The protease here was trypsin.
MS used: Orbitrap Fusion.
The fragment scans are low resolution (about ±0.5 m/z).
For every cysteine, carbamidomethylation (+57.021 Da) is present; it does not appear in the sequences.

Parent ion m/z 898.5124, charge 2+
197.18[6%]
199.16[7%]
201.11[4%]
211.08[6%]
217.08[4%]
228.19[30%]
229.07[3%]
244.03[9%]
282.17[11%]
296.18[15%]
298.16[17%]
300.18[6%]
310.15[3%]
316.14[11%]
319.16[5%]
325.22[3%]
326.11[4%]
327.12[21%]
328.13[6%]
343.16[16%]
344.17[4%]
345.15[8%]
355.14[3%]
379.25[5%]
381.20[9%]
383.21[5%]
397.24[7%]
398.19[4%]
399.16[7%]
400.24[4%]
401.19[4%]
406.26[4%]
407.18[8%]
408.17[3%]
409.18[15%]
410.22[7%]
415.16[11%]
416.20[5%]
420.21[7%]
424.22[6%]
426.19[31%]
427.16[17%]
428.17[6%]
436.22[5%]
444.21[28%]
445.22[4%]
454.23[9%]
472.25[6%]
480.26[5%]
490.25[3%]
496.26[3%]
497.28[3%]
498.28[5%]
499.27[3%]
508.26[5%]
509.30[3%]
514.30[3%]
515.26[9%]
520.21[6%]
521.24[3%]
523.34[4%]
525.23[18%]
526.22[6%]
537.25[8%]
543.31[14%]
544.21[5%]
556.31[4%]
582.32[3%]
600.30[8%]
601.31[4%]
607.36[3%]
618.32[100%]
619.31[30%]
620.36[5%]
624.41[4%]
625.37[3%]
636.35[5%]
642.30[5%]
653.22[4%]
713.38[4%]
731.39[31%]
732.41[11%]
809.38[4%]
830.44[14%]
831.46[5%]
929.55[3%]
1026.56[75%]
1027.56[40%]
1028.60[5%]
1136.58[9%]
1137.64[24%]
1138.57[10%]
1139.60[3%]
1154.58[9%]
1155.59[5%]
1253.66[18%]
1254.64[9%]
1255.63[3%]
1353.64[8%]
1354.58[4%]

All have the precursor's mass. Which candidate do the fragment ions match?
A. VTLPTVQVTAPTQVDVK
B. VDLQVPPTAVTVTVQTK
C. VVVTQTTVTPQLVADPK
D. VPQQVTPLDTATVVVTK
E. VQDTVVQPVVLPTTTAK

Pick E, VQDTVVQPVVLPTTTAK.

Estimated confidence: 99%
Annotated peaks:
- y2-NH3, 201.11
- b2-NH3, 211.08
- b2, 228.19
- y3, 319.16
- b3-H2O, 325.22
- b3-NH3, 326.11
- b3, 343.16
- y4, 420.21
- b4-H2O, 426.19
- b4, 444.21
- b4 M+1, 445.22
- a5, 515.26
- y5, 521.24
- b5-H2O, 525.23
- b5, 543.31
- b5 M+1, 544.21
- y6-H2O, 600.30
- y6, 618.32
- y6 M+1, 619.31
- b6-H2O, 624.41
- b6, 642.30
- y7-H2O, 713.38
- y7, 731.39
- y7 M+1, 732.41
- y8, 830.44
- y8 M+1, 831.46
- y9, 929.55
- y10, 1026.56
- y10 M+1, 1027.56
- y11-H2O, 1136.58
- y11-NH3, 1137.64
- y11-NH3 M+1, 1138.57
- y11, 1154.58
- y11 M+1, 1155.59
- y12, 1253.66
- y12 M+1, 1254.64